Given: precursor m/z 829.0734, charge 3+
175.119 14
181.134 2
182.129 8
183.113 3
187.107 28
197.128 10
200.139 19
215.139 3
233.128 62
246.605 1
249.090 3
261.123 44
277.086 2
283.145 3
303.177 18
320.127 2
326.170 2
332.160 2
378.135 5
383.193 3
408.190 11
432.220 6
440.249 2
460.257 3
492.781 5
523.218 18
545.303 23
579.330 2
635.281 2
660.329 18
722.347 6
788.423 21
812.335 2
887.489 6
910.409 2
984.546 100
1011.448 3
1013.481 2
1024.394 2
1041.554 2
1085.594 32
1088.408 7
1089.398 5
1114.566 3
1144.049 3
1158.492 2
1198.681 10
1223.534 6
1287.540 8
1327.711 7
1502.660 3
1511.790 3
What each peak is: 175.119 -> y1 +R | 303.177 -> y3 +GA | 432.220 -> y4 +E | 545.303 -> y5 +I | 660.329 -> y6 +D | 788.423 -> y7 +K | 887.489 -> y8 +V | 984.546 -> y9 +P | 492.781 -> y9^2+ | 1085.594 -> y10 +T | 1198.681 -> y11 +L | 1327.711 -> y12 +E | 1013.481 -> y18^2+ | 200.139 -> b2 +KA | 460.257 -> b4 +PY | 722.347 -> b6 +FD | 910.409 -> b8 +GM | 1011.448 -> b9 +T | 1158.492 -> b10 +M(ox) | 1287.540 -> b11 +E | 182.129 -> b2-H2O | 183.113 -> b2-NH3 | 1223.534 -> b11-CH4SO | 197.128 -> int PV | 215.139 -> int LT | 233.128 -> int PY-CO | 249.090 -> int TM(ox) | 261.123 -> int PY | 277.086 -> int M(ox)E | 332.160 -> int APY | 378.135 -> int TM(ox)E | 408.190 -> int PYF | 440.249 -> int PVKD | 523.218 -> int PYFD
Proposed peptide: KAPYFDGMTM(ox)ELTPVKDIEGAR
Conf.: 0.95
Formula: C109H173N27O35S2
Mass error: -1.8 ppm
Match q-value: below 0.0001
Measured neutral mass: 2484.198 Da

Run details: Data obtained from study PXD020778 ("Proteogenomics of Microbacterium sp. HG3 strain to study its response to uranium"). Organism: Microbacterium sp. Recorded for this sample: strain: HG3. Proteins were subjected to digestion with trypsin. Data were collected on Q Exactive HF.